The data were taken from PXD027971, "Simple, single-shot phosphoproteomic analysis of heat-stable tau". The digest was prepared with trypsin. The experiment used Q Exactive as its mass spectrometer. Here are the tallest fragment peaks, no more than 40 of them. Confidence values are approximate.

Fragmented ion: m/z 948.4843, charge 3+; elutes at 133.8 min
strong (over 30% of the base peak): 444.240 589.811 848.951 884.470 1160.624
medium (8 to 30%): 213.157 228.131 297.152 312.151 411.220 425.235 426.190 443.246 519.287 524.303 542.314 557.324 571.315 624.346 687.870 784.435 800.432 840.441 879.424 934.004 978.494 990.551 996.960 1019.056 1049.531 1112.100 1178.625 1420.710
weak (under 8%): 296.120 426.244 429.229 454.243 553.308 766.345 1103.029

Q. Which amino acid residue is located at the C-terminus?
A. R, arginine.

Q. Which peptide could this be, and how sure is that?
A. {"LNS[+79.9663]EPWGLVAPPQPVPPAEGRPGLER": "99%"}

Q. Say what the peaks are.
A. y5 = 571.315; y7 = 784.435; y11 = 1178.625; y11²⁺ = 589.811; y13²⁺ = 687.870; y15²⁺ = 800.432; y16²⁺ = 848.951; y17²⁺ = 884.470; y18²⁺ = 934.004; y19²⁺ = 990.551; y20²⁺ = 1019.056; y21²⁺ = 1112.100; y22²⁺ = 1160.624; b2 = 228.131; y5-H2O = 553.308; y16-NH3²⁺ = 840.441; b3-H3PO4 = 297.152; b4-H3PO4 = 426.190; b7-H3PO4 = 766.345; b8-H3PO4 = 879.424; b9-H3PO4 = 978.494; b10-H3PO4 = 1049.531; internal-LV = 213.157; internal-PWGL = 454.243; internal-PPQPV = 519.287; internal-PWGLVA = 624.346

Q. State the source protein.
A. Ankyrin repeat domain-containing protein 34A (Ankrd34a, Q5BJT1, Rattus norvegicus), residues 244 to 269.

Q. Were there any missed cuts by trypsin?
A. Zero missed sites.

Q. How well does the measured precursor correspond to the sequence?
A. That is an error of +5.0 ppm, since the calculated m/z is 948.4795.